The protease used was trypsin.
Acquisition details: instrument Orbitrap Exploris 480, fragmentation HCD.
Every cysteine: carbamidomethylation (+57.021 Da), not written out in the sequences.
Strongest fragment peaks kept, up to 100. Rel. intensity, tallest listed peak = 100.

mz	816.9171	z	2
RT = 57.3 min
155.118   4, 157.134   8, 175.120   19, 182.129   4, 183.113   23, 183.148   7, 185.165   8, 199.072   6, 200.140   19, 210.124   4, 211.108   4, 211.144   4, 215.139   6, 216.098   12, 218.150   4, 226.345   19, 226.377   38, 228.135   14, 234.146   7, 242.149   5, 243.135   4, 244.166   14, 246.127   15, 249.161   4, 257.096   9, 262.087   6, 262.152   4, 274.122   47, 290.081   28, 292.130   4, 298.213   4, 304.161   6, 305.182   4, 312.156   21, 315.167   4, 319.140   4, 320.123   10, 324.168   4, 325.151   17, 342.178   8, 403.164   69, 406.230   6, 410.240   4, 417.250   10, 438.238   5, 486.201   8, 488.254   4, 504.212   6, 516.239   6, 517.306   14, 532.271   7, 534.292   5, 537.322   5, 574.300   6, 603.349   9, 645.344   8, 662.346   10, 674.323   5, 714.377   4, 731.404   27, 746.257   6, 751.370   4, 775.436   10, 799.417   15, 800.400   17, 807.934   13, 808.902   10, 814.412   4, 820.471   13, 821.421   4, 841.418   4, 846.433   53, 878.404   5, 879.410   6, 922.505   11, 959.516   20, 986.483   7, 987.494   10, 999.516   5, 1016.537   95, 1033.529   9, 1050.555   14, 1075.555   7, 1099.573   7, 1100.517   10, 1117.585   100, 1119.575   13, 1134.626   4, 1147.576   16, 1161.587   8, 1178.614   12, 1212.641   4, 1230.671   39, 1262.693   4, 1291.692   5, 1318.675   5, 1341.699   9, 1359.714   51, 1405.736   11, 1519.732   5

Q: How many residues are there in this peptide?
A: 14 residues long.

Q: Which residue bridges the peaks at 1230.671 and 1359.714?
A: For a gap of 129.043, the match is glutamate (E), with residue mass 129.043.

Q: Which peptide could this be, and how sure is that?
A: {"ICELTGIDQSVLER": 0.99}

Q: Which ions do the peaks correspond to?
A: [(175.120, "y1"), (215.139, "internal LT"), (216.098, "internal QS"), (243.135, "internal EL"), (246.127, "a2"), (262.087, "internal CE-CO"), (274.122, "b2"), (290.081, "internal CE"), (304.161, "y2"), (315.167, "internal QSV"), (403.164, "b3"), (417.250, "y3"), (504.212, "internal CELT"), (603.349, "y5"), (674.323, "b6"), (714.377, "y6-NH3"), (731.404, "y6"), (751.370, "y13-H2O++"), (846.433, "y7"), (959.516, "y8"), (999.516, "y9-NH3"), (1016.537, "y9"), (1099.573, "y10-H2O"), (1117.585, "y10"), (1230.671, "y11"), (1341.699, "y12-H2O"), (1359.714, "y12"), (1519.732, "y13")]

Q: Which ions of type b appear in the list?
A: b2, b3 and b6.

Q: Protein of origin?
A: Unconventional myosin-Ib (MYO1B, O43795), residues 309 to 322.

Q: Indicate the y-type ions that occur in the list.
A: y1, y2, y3, y5, y6, y7, y8, y9, y10, y11, y12 and y13.